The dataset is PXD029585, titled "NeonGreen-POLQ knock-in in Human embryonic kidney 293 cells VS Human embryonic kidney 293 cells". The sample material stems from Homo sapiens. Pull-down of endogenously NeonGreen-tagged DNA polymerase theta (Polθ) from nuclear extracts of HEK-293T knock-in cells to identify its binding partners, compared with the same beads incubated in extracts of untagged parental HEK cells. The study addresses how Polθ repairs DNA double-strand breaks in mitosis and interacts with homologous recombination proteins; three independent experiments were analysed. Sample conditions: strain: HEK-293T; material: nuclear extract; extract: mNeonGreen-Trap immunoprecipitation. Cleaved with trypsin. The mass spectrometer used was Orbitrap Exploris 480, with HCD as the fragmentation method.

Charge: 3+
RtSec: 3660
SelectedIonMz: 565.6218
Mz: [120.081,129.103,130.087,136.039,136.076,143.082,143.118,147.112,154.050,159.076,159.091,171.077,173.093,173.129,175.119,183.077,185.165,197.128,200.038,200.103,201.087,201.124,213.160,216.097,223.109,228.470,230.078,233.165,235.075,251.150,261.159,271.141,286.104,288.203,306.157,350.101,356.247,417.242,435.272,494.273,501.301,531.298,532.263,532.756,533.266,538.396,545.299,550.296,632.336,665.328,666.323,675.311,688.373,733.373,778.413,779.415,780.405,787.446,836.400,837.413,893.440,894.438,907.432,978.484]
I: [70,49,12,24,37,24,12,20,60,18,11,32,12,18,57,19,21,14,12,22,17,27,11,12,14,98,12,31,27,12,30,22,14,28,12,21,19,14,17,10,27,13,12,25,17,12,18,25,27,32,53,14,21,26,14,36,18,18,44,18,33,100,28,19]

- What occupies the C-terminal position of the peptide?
  R, arginine.

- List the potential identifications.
  IFVGNVSAACTSQELR
Estimated confidence: confident, 99%
Other candidates: none close

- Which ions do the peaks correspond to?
  120.081 → imm(F)
175.119 → y1
233.165 → a2
261.159 → b2
271.141 → internal-VGN
288.203 → y2
417.242 → b4
531.298 → b5
545.299 → y4
632.336 → y5
733.373 → y6
836.400 → y7
907.432 → y8
978.484 → y9
Probably mixed in: SM[Oxidation]DIDDFIR [z=2] - b2 235.075, b3 350.101, y3 435.272, y4 550.296, y5 665.328, y6 778.413, y7 893.440